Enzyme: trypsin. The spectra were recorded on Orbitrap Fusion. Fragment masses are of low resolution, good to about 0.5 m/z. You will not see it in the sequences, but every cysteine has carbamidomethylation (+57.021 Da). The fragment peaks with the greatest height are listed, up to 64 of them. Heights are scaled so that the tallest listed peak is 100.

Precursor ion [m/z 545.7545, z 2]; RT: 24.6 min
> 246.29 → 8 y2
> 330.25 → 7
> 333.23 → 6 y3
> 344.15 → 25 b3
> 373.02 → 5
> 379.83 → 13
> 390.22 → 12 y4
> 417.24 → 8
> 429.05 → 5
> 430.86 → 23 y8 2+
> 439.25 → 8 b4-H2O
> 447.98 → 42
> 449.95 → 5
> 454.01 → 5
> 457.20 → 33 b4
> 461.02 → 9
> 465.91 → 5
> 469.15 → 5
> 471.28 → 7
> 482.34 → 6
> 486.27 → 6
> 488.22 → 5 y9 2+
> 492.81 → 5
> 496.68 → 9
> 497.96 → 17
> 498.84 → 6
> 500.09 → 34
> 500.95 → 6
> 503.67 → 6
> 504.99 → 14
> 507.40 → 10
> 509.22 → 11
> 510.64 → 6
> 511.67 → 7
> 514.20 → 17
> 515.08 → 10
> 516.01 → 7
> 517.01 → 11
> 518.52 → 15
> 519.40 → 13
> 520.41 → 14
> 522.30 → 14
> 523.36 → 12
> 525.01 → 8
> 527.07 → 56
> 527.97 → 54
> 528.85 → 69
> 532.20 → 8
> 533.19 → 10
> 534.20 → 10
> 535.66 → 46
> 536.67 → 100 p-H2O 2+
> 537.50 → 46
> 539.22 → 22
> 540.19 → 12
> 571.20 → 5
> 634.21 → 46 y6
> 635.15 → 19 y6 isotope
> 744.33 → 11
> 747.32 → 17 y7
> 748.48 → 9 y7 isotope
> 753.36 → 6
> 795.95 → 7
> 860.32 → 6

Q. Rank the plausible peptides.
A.
* DDLLDEGSAR (secure, 99%)

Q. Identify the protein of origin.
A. Glutamate decarboxylase (B2M23_12555, A0AAC9W3Q0), residues 50 to 59; it is shared, with other genes numbering 2.

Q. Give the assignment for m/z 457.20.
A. The ion observed at m/z 457.20 is b4. It represents the first 4 residues (DDLL), charge 1+.

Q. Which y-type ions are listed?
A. y2, y3, y4, y6, y7, y8 and y9.

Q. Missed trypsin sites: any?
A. Missed cleavages: none.